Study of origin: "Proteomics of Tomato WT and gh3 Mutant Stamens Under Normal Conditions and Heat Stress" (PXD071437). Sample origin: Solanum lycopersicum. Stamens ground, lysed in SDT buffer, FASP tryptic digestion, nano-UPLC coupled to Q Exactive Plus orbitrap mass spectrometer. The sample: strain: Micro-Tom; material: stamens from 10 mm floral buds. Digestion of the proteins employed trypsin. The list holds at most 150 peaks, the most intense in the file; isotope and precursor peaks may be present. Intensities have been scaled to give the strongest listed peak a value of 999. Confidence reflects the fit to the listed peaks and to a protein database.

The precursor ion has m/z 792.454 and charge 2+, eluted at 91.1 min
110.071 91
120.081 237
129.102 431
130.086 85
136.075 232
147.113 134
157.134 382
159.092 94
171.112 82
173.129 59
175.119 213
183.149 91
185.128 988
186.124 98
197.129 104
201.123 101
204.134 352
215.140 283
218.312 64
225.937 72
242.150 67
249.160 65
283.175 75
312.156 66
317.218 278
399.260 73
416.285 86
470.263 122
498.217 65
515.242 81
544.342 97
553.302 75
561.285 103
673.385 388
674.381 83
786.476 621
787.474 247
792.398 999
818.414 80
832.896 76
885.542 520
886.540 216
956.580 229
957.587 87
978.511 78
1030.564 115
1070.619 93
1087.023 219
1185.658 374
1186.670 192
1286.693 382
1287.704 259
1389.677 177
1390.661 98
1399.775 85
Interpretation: IALTDNAVIEQVLGK 99%
Mods: none
Theoretical neutral mass: 1582.8930 Da
Bond coverage: 13 of 14
Protein: 60S ribosomal protein L7 (LOC101261844, A0A3Q7HQF1)
Position in protein: 164-178
Precursor neutral mass: 1582.893 Da
Order taken from the database: I1-A2
Fragment ions:
| m/z | ion |
|---|---|
| 185.128 | b2 |
| 786.476 | y7 |
| 885.542 | y8 |
| 129.102 | y1-H2O |
| 673.385 | y6 |
| 1286.693 | y12 |
| 157.134 | a2 |
| 1185.658 | y11 |
| 204.134 | y2 |
| 215.140 | internal-LT |
| 317.218 | y3 |
| 1287.704 | y12+i |
| 787.474 | y7+i |
| 956.580 | y9 |
| 886.540 | y8+i |
| 1186.670 | y11+i |
| 147.113 | y1 |
| 470.263 | internal-VIEQ |
| 197.129 | internal-LT-H2O |
| 186.124 | y2-H2O |
| 544.342 | y5 |
| 1070.619 | y10 |
| 957.587 | y9+i |
| 416.285 | y4 |
| 130.086 | y1-NH3 |
| 1399.775 | y13 |
| 171.112 | internal-AV |
| 399.260 | b4 |